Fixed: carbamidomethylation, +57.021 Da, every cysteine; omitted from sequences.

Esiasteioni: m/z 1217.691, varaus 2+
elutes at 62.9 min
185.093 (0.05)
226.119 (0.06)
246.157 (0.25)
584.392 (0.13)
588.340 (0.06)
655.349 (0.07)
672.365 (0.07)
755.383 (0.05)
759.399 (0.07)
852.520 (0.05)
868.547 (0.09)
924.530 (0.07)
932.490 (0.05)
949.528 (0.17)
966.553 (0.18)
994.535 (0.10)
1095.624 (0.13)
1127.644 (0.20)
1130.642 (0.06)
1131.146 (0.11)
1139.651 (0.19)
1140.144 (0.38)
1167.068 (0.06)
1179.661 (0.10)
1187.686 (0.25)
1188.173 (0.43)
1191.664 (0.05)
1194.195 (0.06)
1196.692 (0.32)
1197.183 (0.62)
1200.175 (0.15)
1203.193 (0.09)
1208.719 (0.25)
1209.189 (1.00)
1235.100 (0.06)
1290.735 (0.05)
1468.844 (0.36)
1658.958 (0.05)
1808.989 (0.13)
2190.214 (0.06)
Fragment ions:
246.16 y2
672.37 y6
759.40 y7
1127.64 y11
1468.84 y14
1808.99 y17
1139.65 y21(2+)
966.55 b8
1130.64 b21(2+)
655.35 y6-17
1131.15 y21-17(2+)
949.53 b8-17
1290.74 b11-17
1658.96 b15-17
1209.19 precursor-17(2+)
185.09 internal-SP
226.12 internal-PQ
1140.14 y21(2+) iso1
Best hit: RLLSRPQDVLEGVVLSPSLEAR [90%]
PTMs: none | Monoisotopic mass: 2433.3704 Da | Order not fixed by the main ion series: L2-R5, P6-D8, V9-E11, G12-L15, P17-E20

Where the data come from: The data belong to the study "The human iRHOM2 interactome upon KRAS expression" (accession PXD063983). Species: Homo sapiens. Sample conditions: material: cells (anti-HA immunoprecipitate); genotype: HA-iRhom2 wild type; treatment: GFP control; medium: DMEM high glucose with 10% FBS; extract: anti-HA pull-down, on-bead tryptic digest. The digest was prepared with trypsin. Acquisition details: instrument Q Exactive, fragmentation HCD.